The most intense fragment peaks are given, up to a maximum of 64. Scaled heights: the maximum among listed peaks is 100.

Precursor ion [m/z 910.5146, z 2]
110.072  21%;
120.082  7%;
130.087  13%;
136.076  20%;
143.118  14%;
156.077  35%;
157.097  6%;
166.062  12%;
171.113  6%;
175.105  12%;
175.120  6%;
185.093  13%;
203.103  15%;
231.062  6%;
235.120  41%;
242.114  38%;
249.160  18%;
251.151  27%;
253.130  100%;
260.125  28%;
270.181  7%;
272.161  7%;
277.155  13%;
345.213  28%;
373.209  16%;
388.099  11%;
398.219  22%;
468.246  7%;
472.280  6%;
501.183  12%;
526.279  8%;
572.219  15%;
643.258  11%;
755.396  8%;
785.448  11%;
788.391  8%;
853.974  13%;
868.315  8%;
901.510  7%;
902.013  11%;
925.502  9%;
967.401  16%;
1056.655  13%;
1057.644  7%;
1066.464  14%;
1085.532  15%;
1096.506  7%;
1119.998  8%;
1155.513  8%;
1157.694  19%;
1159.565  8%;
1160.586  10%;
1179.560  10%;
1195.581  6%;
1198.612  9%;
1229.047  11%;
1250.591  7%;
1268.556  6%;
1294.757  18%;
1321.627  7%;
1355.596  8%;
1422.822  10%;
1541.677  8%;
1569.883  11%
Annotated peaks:
110.072: imm. H
120.082: imm. F
175.120: y1
251.151: b2
398.219: b3
526.279: b4
785.448: y13^2
853.974: y14^2
901.510: parent-18^2
902.013: parent-17^2
1056.655: y9
1157.694: y10
1294.757: y11
1422.822: y12
1569.883: y13
Best candidate: IHFQHTAELITQLIR
Estimated confidence: firm
Molecular formula: C83H134N24O22 | Calculated monoisotopic mass: 1819.0105 Da | Share of listed intensity explained: 22% | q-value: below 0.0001 | Measured neutral mass: 1819.015 Da | Residues the ladder does not order: A7-I14

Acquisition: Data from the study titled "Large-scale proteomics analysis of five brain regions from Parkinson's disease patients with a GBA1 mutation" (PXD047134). Taxon: Homo sapiens. Sample details: material: brain tissue; clinical group: idiopathic Parkinson's disease. Proteolytic enzyme: trypsin. Instrument: Q Exactive HF; fragmentation: HCD.